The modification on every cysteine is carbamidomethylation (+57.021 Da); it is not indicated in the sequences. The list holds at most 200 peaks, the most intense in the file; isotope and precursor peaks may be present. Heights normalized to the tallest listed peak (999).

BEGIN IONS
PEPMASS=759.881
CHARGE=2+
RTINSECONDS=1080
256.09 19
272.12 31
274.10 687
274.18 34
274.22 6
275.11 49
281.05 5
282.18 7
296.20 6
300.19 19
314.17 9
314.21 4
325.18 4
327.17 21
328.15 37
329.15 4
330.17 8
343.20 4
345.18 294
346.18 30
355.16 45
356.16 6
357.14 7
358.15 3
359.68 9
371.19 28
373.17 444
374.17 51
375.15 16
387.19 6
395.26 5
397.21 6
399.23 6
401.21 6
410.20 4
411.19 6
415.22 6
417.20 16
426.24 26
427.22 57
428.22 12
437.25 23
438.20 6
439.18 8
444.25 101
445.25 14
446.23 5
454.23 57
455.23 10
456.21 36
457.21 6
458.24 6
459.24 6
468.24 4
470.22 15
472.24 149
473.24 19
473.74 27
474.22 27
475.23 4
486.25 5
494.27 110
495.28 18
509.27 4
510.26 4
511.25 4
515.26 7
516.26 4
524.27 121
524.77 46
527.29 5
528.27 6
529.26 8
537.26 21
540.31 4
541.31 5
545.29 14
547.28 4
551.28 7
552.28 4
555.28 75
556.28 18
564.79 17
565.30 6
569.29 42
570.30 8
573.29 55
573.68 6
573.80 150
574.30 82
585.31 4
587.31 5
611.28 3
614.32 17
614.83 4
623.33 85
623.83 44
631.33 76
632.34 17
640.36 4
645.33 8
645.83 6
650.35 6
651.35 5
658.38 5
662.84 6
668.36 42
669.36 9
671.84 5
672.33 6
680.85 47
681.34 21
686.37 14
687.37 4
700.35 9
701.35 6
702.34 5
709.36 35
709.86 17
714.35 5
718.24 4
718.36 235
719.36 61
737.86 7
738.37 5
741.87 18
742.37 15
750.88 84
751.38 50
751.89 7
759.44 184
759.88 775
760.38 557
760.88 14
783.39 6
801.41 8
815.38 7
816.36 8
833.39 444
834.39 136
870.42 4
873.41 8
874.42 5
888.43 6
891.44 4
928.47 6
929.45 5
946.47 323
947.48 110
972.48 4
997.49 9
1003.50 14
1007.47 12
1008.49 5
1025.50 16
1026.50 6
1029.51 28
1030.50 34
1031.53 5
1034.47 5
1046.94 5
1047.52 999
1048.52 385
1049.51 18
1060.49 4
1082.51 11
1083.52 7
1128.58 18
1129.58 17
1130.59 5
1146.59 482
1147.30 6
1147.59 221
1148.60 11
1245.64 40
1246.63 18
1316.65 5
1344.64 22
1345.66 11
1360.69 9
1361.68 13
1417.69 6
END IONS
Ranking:
1) TGDVVTIDSHGYVR, probability 99%
Modifications: none
Elemental formula: C65H103N19O23
Calculated mass: 1517.7474 Da
Matched intensity: 88%
Cleavages seen: 12 of 13
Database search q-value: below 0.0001
Organism: Myxococcus xanthus
Precursor neutral mass: 1517.747 Da
Explained peaks: 256.09 is b3-H2O; 272.12 is int GDV; 274.10 is b3; 275.11 is b3 iso1; 282.18 is int VVT-H2O; 300.19 is int VVT; 314.17 is int DVV; 330.17 is int TID; 345.18 is a4; 346.18 is a4 iso1; 355.16 is b4-H2O; 356.16 is b4-H2O iso1; 371.19 is int GDVV; 373.17 is b4; 374.17 is b4 iso1; 415.22 is int DVVT; 417.20 is y7(2+); 437.25 is y3; 444.25 is a5; 445.25 is a5 iso1; 454.23 is b5-H2O; 455.23 is b5-H2O iso1; 472.24 is b5; 473.24 is b5 iso1; 473.74 is y8(2+); 494.27 is y4; 495.28 is y4 iso1; 515.26 is y9-H2O(2+); 524.27 is y9(2+); 524.77 is y9(2+) iso1; 545.29 is a6; 555.28 is b6-H2O; 556.28 is b6-H2O iso1; 564.79 is y10-H2O(2+); 565.30 is y10-H2O(2+) iso1; 573.29 is b6; 573.80 is y10(2+); 574.30 is y10(2+) iso1; 614.32 is y11-H2O(2+); 614.83 is y11-H2O(2+) iso1; 623.33 is y11(2+); 623.83 is y11(2+) iso1; 631.33 is y5; 632.34 is y5 iso1; 658.38 is a7; 668.36 is b7-H2O; 669.36 is b7-H2O iso1; 671.84 is y12-H2O(2+); 672.33 is y12-NH3(2+); 680.85 is y12(2+); 681.34 is y12(2+) iso1; 686.37 is b7; 687.37 is b7 iso1; 700.35 is y6-H2O; 709.36 is y13(2+); 709.86 is y13(2+) iso1; 718.36 is y6; 719.36 is y6 iso1; 750.88 is prec-H2O(2+); 751.38 is prec-H2O(2+) iso1; 759.88 is prec(2+); 760.38 is prec(2+) iso1; 760.88 is prec(2+) iso2; 783.39 is b8-H2O; 815.38 is y7-H2O; 816.36 is y7-NH3; 833.39 is y7; 834.39 is y7 iso1; 870.42 is b9-H2O; 888.43 is b9; 928.47 is y8-H2O; 929.45 is y8-NH3; 946.47 is y8; 947.48 is y8 iso1; 1007.47 is b10-H2O; 1029.51 is y9-H2O; 1030.50 is y9-NH3; 1047.52 is y9; 1048.52 is y9 iso1; 1082.51 is b11; 1083.52 is b11 iso1; 1128.58 is y10-H2O; 1146.59 is y10; 1147.59 is y10 iso1; 1148.60 is y10 iso2; 1316.65 is a13; 1344.64 is b13; 1360.69 is y12

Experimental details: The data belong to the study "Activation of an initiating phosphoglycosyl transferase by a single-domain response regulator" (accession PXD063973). Sample: Myxococcus xanthus DK 1622. The proteins had been digested by trypsin. Instrument: Orbitrap Exploris 480 (fragmentation by HCD).